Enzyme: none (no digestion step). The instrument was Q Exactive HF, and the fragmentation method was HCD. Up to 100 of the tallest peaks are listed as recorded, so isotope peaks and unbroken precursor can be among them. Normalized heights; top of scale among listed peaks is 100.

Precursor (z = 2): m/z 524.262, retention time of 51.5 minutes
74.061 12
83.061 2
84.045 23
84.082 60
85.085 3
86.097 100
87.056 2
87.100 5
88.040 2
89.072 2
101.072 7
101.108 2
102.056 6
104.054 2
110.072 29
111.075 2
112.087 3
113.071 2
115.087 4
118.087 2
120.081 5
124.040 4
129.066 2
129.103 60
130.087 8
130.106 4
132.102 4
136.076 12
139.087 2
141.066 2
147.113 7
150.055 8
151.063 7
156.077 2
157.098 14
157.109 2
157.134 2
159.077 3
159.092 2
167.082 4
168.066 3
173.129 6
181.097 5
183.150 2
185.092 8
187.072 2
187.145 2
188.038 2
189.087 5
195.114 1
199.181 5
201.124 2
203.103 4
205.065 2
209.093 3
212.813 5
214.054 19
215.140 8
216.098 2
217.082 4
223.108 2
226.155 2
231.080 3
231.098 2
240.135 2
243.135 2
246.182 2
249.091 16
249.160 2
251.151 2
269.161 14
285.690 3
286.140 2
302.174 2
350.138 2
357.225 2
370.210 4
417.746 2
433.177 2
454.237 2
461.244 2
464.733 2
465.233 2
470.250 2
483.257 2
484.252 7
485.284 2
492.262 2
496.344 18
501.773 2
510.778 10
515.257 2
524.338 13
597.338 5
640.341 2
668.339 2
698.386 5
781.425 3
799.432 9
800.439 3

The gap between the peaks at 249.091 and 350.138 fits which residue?
Measured gap 101.047 versus residue mass 101.048: a match to threonine (T).

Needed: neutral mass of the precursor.
That works out to 1046.509 Da: (m/z − 1.00728) × 2.

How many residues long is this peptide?
It contains 9 residues.

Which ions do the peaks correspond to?
y1 (132.102), y2 (269.161), y3 (370.210), y4 (484.252), y5 (597.338), y6 (698.386), y7 (799.432), b2 (249.091), b3 (350.138), y2-H2O (251.151), y7-H2O (781.425), y8-H2O++ (464.733), b2-CH4SO (185.092), b2-H2O (231.080), b3-CH4SO (286.140), b4-H2O (433.177), a1 (74.061), precursor-CH4SO++ (492.262), precursor-H2O++ (515.257), imm. L/I (86.097), imm. N (87.056), imm. M (104.054), imm. H (110.072), imm. L/I M+1 (87.100), imm. H M+1 (111.075), y8-H2O++ M+1 (465.233), y7 M+1 (800.439)

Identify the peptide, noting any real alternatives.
{"TM[Oxidation]TTINTHL": "99%"}

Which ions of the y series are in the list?
y1, y2, y3, y4, y5, y6 and y7.

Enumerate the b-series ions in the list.
b2 and b3.